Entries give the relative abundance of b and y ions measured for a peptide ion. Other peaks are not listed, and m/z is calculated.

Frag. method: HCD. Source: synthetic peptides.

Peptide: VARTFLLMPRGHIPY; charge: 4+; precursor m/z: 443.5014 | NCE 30
  182.08(2) <y1>
  279.13(100) <y2>
  327.21(1) <b3>
  392.22(2) <y3>
  428.26(2) <b4>
  460.60(3) <b12+++>
  485.75(2) <y8++>
  542.29(5) <y9++>
  557.98(12) <y14+++>
  575.33(12) <b5>
  598.83(2) <y10++>
  621.86(2) <b11++>
  688.41(5) <b6>
  690.39(45) <b12++>
  801.50(2) <b7>
  839.45(4) <y7>

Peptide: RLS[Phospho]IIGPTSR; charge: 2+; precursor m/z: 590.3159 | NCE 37
  175.12(100) <y1>
  262.15(18) <y2>
  270.19(46) <b2>
  460.25(29) <y4>
  517.27(87) <y5>
  630.36(76) <y6>
  663.36(10) <b5>
  720.38(21) <b6>
  743.44(84) <y7>

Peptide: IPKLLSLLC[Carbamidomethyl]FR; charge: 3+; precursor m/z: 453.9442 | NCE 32
  175.12(13) <y1>
  211.14(4) <b2>
  241.61(3) <y3++>
  298.15(7) <y4++>
  322.19(18) <y2>
  326.72(2) <b6++>
  339.24(26) <b3>
  383.27(9) <b7++>
  452.32(14) <b4>
  482.22(100) <y3>
  565.41(6) <b5>
  575.34(11) <y9++>
  595.30(81) <y4>
  623.87(19) <y10++>
  652.44(30) <b6>
  708.39(18) <y5>
  765.52(22) <b7>
  795.42(43) <y6>
  908.50(38) <y7>
  1021.59(49) <y8>
  1149.68(4) <y9>

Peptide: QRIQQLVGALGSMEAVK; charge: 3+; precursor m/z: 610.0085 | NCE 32
  147.11(8) <y1>
  246.18(4) <y2>
  263.66(3) <b4++>
  285.17(3) <b2>
  317.22(7) <y3>
  327.69(42) <b5++>
  384.23(31) <b6++>
  398.25(3) <b3>
  417.72(4) <y8++>
  433.76(9) <b7++>
  446.26(6) <y4>
  462.27(22) <b8++>
  497.79(10) <b9++>
  526.31(16) <b4>
  577.30(6) <y5>
  626.36(4) <b12++>
  654.37(60) <b5>
  664.33(16) <y6>
  715.89(3) <y14++>
  721.35(100) <y7>
  767.45(53) <b6>
  834.44(29) <y8>
  866.52(21) <b7>
  905.48(10) <y9>
  923.54(13) <b8>
  962.50(79) <y10>
  994.58(30) <b9>
  1061.57(16) <y11>

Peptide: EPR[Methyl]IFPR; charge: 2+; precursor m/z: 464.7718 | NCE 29
  175.12(2) <y1>
  272.17(1) <y2>
  400.25(100) <y6++>
  419.24(4) <y3>
  532.32(3) <y4>
  657.37(1) <b5>

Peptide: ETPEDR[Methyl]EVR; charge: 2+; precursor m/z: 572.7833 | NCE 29
  175.12(26) <y1>
  231.10(6) <b2>
  274.19(100) <y2>
  287.18(82) <y4++>
  344.69(34) <y5++>
  403.23(5) <y3>
  457.74(41) <y7++>
  508.26(88) <y8++>
  742.34(6) <b6>
  871.38(74) <b7>
  914.47(4) <y7>
  970.45(20) <b8>

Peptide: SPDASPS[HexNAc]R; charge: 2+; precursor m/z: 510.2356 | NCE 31
  185.09(39) <b2>
  300.12(44) <b3>
  371.16(22) <b4>
  458.19(12) <b5>
  466.72(17) <y7++>
  562.28(69) <y3>
  649.32(84) <y4>
  720.35(100) <y5>
  835.38(88) <y6>
  845.35(13) <b7>

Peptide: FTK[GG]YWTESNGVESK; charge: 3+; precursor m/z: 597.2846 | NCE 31
  147.11(21) <y1>
  234.14(32) <y2>
  249.12(20) <b2>
  363.19(28) <y3>
  420.71(4) <b5++>
  462.26(8) <y4>
  491.26(13) <b3>
  519.28(43) <y5>
  633.32(38) <y6>
  654.32(16) <b4>
  720.35(100) <y7>
  771.37(8) <y12++>
  821.89(5) <y13++>
  840.40(13) <b5>
  849.39(48) <y8>
  941.45(8) <b6>
  950.44(34) <y9>
  1136.52(14) <y10>
  1299.59(7) <y11>

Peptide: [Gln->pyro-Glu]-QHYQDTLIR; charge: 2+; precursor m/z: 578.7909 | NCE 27
  175.12(20) <y1>
  249.10(100) <b2>
  288.20(9) <y2>
  401.29(8) <y3>
  412.16(38) <b3>
  454.75(2) <y7++>
  502.33(25) <y4>
  523.27(3) <y8++>
  540.22(21) <b4>
  617.36(45) <y5>
  655.25(17) <b5>
  745.42(56) <y6>
  869.38(6) <b7>
  908.48(70) <y7>
  982.46(4) <b8>